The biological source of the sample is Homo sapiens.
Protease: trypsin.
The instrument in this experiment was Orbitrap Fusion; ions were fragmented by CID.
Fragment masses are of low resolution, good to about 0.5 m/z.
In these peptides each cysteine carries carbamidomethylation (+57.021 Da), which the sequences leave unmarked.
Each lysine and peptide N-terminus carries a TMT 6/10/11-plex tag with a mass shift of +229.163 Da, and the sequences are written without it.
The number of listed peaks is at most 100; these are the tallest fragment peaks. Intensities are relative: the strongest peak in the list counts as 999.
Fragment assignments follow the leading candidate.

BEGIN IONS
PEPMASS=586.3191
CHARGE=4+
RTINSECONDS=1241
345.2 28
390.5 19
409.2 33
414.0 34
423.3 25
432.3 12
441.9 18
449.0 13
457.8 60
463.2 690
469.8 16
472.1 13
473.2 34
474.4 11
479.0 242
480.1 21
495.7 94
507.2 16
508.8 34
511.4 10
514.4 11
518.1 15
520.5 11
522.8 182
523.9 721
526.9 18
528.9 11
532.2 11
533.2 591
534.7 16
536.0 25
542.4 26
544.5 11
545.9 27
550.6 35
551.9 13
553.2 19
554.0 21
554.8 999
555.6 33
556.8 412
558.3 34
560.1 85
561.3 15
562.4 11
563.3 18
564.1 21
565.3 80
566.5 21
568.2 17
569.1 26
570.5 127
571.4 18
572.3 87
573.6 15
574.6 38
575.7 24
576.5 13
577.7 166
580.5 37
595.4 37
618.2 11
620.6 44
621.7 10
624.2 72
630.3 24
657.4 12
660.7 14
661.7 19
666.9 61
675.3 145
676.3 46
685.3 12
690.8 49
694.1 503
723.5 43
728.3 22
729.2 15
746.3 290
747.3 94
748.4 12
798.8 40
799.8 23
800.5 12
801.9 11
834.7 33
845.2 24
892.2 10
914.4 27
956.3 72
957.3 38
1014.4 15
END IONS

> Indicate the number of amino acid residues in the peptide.
The peptide is 18 residues long.

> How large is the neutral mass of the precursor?
2341.247 Da, the result of (m/z minus 1.00728) times 4.

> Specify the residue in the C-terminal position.
R = arginine.

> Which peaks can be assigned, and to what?
345.2 → y3
463.2 → b9+++
473.2 → y4
474.4 → y4 isotope
479.0 → y9++
533.2 → b11+++
542.4 → b2
556.8 → b12+++
560.1 → y5
675.3 → y6
676.3 → y6 isotope
694.1 → b9++
728.3 → y7-H2O
746.3 → y7
747.3 → y7 isotope
798.8 → b11++
956.3 → y9
957.3 → y9 isotope

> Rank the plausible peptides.
RRQEQIQAM[+15.9949]PLADSQAVR
Match confidence: high

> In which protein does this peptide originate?
Plectin (PLEC, Q15149), residues 1365 to 1382.

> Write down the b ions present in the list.
b2, b9, b11 and b12.

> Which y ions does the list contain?
y3, y4, y5, y6, y7 and y9.

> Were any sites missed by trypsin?
The enzyme failed to cut after R1 and R2, giving a count of 2.